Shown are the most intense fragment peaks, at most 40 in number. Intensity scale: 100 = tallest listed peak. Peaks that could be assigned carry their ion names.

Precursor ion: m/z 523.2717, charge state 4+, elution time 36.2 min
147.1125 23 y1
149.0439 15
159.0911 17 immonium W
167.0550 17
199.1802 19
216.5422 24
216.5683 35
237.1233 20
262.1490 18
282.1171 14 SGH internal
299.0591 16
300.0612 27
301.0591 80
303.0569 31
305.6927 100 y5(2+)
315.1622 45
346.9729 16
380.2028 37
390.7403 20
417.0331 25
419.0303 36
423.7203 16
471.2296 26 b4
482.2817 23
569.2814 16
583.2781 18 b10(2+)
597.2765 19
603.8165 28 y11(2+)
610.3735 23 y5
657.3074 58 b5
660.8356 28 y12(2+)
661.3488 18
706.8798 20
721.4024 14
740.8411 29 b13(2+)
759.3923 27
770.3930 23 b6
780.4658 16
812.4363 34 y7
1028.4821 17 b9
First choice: DARQWLNSGHISDVRHAK
Conf.: very strong, 99%
PTMs: none; Molecular formula: C89H140N32O27; Monoisotopic mass: 2089.0566 Da; Precursor mass error: +0.5 ppm; Intensity explained: 40%; Cleavages seen: 9 of 17; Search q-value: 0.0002; Taxon: Mus musculus; Order not shown by the fragments: D1-Q4, S8-G9, S12-D13, V14-A17

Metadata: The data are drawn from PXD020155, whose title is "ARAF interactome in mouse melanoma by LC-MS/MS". Organism(s): Mus musculus. Experimental condition: strain: NRAS-mutated mouse melanoma cells; material: cultured melanoma cells; medium: HAM F-12 with 10% fetal bovine serum; extract: anti-ARAF immunoprecipitation, on-bead tryptic digest. Digestion of the proteins employed trypsin. The instrument was Q Exactive HF-X, and the fragmentation method was HCD.